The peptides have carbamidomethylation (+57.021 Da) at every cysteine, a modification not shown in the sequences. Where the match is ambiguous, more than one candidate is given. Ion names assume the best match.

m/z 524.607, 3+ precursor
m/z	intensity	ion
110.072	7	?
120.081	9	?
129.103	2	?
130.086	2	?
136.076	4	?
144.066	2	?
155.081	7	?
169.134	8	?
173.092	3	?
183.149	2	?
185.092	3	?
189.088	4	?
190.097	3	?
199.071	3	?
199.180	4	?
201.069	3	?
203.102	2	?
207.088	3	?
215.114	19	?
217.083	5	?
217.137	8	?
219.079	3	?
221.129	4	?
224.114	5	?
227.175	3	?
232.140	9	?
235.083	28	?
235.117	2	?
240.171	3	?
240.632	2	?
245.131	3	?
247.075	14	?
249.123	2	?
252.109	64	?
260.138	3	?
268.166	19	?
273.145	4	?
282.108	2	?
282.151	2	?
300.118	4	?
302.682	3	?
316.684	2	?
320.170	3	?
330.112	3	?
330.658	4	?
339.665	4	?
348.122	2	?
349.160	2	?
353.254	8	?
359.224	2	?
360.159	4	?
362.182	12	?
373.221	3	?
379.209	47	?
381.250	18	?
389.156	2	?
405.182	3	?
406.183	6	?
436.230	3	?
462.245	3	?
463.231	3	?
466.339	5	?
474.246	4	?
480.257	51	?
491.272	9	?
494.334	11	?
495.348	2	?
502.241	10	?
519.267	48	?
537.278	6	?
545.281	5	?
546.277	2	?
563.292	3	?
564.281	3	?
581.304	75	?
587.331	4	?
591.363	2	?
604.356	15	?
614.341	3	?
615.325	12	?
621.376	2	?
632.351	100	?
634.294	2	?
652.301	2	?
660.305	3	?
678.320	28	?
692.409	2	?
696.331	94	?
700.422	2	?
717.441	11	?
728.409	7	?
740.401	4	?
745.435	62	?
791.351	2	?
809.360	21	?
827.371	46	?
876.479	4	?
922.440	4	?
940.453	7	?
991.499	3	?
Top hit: unassigned
Observed mass: 1570.799 Da

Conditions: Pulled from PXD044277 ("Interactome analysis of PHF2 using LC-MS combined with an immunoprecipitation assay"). Organism(s): Homo sapiens. The sample: strain: HepG2; material: cells; genotype: overexpression of Flag/SBP-tagged PHF2; extract: streptavidin affinity pull-down; treatment: bait: Flag/SBP-PHF2. Proteins were digested with trypsin. Recorded with HCD fragmentation (instrument: Q Exactive).